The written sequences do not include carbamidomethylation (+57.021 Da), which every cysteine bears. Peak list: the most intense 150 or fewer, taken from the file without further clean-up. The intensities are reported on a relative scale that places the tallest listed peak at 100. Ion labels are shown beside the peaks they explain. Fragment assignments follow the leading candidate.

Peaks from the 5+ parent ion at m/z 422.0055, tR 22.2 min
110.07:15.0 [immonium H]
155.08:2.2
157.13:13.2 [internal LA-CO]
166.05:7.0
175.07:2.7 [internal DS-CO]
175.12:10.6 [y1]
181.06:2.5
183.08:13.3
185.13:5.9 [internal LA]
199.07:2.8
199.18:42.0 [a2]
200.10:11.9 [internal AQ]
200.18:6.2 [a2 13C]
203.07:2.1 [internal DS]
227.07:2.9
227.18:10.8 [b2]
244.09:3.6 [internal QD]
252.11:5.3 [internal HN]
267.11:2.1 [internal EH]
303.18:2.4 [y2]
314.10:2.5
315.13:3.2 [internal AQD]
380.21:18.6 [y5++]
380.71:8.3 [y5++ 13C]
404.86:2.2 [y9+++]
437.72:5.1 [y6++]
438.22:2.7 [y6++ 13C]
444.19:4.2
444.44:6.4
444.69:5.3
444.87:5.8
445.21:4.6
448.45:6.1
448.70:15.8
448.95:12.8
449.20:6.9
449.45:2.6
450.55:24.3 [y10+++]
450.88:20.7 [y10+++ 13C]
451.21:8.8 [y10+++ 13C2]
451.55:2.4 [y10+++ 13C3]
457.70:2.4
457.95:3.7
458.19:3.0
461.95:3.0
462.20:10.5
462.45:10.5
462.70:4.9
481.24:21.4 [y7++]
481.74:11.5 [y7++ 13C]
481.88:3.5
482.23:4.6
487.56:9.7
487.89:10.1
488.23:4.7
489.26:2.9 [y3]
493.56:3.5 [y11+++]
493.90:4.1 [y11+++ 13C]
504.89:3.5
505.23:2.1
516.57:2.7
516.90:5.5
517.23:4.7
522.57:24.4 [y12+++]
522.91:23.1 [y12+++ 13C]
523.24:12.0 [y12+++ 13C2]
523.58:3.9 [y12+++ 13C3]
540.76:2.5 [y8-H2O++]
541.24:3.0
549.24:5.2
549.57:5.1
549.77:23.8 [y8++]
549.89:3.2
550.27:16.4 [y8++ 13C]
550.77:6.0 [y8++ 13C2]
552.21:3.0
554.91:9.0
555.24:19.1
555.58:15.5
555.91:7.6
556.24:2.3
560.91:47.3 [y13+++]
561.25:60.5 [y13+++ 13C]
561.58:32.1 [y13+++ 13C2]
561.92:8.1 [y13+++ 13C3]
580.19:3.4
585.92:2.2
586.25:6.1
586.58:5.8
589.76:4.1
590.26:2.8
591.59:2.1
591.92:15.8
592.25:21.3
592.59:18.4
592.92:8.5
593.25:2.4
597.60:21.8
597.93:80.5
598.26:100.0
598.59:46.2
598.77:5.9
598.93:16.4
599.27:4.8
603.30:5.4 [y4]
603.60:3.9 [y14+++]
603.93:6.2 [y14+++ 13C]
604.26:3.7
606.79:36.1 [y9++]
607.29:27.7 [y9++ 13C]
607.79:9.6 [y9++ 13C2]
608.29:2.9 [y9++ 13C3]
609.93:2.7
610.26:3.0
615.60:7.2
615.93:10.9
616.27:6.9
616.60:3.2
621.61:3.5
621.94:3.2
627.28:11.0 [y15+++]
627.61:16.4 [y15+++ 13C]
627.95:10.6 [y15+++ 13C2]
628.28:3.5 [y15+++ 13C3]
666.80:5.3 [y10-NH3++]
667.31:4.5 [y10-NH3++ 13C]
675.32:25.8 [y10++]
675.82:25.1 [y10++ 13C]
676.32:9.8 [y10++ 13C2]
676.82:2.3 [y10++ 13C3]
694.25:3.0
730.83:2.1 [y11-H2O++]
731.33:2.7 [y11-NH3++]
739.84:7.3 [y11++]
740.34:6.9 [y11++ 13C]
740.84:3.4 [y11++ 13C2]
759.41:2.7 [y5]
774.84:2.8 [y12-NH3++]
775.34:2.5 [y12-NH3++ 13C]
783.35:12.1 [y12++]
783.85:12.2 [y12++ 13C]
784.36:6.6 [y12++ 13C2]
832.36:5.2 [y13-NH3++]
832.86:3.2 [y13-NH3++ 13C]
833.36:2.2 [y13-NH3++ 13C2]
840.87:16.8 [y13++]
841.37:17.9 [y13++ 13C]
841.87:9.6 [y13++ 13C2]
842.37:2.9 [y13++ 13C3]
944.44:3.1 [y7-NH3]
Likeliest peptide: LLAQDSEHNHSDRNWQR (prob. 99%)
Mods: none
Formula: C87H132N32O30
Calculated mass: 2104.9787 Da
Precursor error: +5.9 ppm
Intensity explained: 56%
Organism: Homo sapiens
Observed mass: 2104.991 Da
Order not shown by the fragments: none

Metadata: The sample was sourced from Homo sapiens. Proteolytic enzyme: trypsin. The method of fragmentation was HCD.